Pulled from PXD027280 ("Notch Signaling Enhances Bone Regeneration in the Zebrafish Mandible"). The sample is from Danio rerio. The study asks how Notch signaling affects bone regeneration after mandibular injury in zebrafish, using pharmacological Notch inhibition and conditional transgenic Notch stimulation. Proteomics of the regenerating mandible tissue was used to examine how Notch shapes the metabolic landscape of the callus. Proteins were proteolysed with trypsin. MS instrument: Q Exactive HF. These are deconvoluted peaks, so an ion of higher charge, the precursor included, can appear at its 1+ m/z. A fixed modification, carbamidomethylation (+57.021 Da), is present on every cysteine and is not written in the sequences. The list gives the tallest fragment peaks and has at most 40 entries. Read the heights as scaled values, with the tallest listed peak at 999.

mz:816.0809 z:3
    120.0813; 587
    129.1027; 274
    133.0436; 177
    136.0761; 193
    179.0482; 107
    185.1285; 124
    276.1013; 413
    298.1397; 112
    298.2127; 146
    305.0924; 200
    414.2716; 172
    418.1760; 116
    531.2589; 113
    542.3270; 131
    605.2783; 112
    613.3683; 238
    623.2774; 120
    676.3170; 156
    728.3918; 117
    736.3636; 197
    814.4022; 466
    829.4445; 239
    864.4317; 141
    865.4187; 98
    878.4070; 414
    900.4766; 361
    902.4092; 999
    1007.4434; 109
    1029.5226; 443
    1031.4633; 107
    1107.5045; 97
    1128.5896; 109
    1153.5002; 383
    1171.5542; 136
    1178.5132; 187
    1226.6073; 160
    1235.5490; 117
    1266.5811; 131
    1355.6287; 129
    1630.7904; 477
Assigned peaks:
| m/z | ion |
|---|---|
| 414.2716 | y4 |
| 542.3270 | y6 +GA |
| 613.3683 | y7 +A |
| 728.3918 | y8 +D |
| 829.4445 | y9 +T |
| 900.4766 | y10 +A |
| 1029.5226 | y11 +E |
| 1128.5896 | y12 +V |
| 305.0924 | b3 +SGC |
| 418.1760 | b4 +I |
| 531.2589 | b5 +I |
| 129.1027 | y1-H2O |
| 298.1397 | internal PAE |
| 120.0813 | imm. F |
| 133.0436 | imm. C(cam) |
Peptide call: SGCIINKPAEFTVEATDAGAGPLK
Conf.: 90%
Could also be: -
Modified residues: only the fixed ones
Theoretical neutral mass: 2445.2210 Da
Explained intensity: 37%
Cleavages seen: 11 of 23
Protein: Filamin-B isoform X1 (flnba, A0AC58GU10)
Residues: 658-681
Measured neutral mass: 2445.221 Da
Residues whose order the peaks leave open: S1-C3, N6-T12, G19-A20, G21-K24